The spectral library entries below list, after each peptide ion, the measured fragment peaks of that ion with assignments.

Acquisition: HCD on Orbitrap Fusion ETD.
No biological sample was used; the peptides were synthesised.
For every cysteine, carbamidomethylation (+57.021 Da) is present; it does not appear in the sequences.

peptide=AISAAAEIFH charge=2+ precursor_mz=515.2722
110.07 19 immonium H
120.08 25 immonium F
129.10 10
131.08 6 SA-CO internal
136.08 13
147.11 8
156.08 24 y1+
157.13 100 a2+
159.08 10 SA internal
177.10 10
185.13 35 b2+
201.12 4 IS internal
211.14 5
230.11 5 SAA internal
254.15 9 b3-H2O+
255.17 8
256.17 8
260.20 6
272.16 8 b3+
297.19 4
301.15 6 SAAA internal
303.14 31 y2+
325.19 7 b4-H2O+
349.17 5
412.18 5
416.23 11 y3+
430.19 9
462.26 6
506.27 5 precursor-H2O++
543.28 8
545.27 11 y4+
609.32 6
616.31 24 y5+
687.34 32 y6+
690.36 5
724.35 5
758.38 15 y7+
825.44 9
827.42 5
845.41 78 y8+
Probability: 0.99

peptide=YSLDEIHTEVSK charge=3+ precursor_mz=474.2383
110.07 10 immonium H
119.05 4
120.08 5
129.10 10 y1-H2O+
130.09 5 y1-NH3+
136.08 100 immonium Y
147.11 8 y1+
173.13 18 SL-CO internal
178.09 9
180.08 4
201.12 10 SL internal
216.13 3 y2-H2O+
223.11 24 a2+
229.12 7 LD internal
234.14 11 y2+
245.08 6 DE internal
251.10 10 b2+
285.20 4
316.15 5 SLD internal
333.21 4 y3+
350.68 7 y6++
358.16 7 LDE internal
407.23 6 y7++
445.19 7 SLDE internal
462.26 4 y4+
462.74 7 y8-H2O++
471.75 4 y8++
520.26 4 y9-H2O++
529.26 30 y9++
563.30 14 y5+
576.80 5 y10-H2O++
585.80 32 y10++
620.31 10 y11-H2O++
629.32 41 y11++
682.35 5 y6-H2O+
700.36 27 y6+
813.44 9 y7+
942.49 5 y8+
1024.49 4
1057.51 14 y9+
Probability: 0.99

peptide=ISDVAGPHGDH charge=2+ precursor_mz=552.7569
101.69 10
108.11 9
110.07 55 immonium H
120.20 10
128.36 11
129.10 11
129.32 11
175.12 21
178.21 20
178.22 39
201.12 23 b2+
224.21 13
283.41 13
316.15 32 b3+
343.21 31
387.22 18
393.67 19
467.21 61
467.74 17
487.23 32
496.21 43 y10++
501.28 30
511.77 26
543.77 100
562.24 24 y5+
619.26 65 y6+
649.28 62
686.36 71
690.30 81 y7+
893.64 21
904.40 71 y9+
991.43 95 y10+
Probability: 0.99

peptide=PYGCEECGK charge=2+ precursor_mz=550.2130
110.07 15
111.37 2
129.10 5 y1-H2O+
130.09 2 y1-NH3+
133.04 1 immonium C(cam)
136.08 7 immonium Y
147.11 6 y1+
155.26 1
172.30 1
178.21 2
178.22 2
183.38 1
186.12 1 y2-H2O+
204.13 6 y2+
233.13 65 a2+
235.12 16
258.14 2
261.12 21 b2+
318.14 5 b3+
364.16 16 y3+
380.95 1
478.17 3 b4+
481.24 20
493.21 6 y4+
501.69 7 y8++
504.71 1
506.68 2
540.76 41
541.76 6
622.25 7 y5+
696.33 2
782.27 12 y6+
839.30 100 y7+
839.47 1
864.42 12
952.43 2
961.47 7
962.47 8
984.37 2
1002.36 67 y8+
Probability: 0.99

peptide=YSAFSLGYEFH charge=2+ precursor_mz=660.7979
110.07 26 immonium H
120.08 37 immonium F
129.10 9
136.08 100 immonium Y
156.08 53 y1+
175.12 6
178.09 11
178.21 8
183.15 9
191.12 14
201.12 9 SL internal
211.14 12
223.11 50 a2+
233.09 70 b2-H2O+
251.10 37 b2+
288.13 10 SAF-H2O internal
303.14 54 y2+
304.13 79 b3-H2O+
306.14 13 SAF internal
322.14 15 b3+
342.24 12
343.24 16
350.13 7 GYE internal
414.18 10 y3-H2O+
432.19 21 y3+
441.21 11
532.24 7
595.25 19 y4+
603.30 8
651.82 7
652.27 85 y5+
697.32 7
715.38 9
765.36 38 y6+
834.37 9 y7-H2O+
852.39 93 y7+
999.45 48 y8+
1070.49 41 y9+
1157.52 26 y10+
1158.54 10 y10+ M+1
Probability: 0.99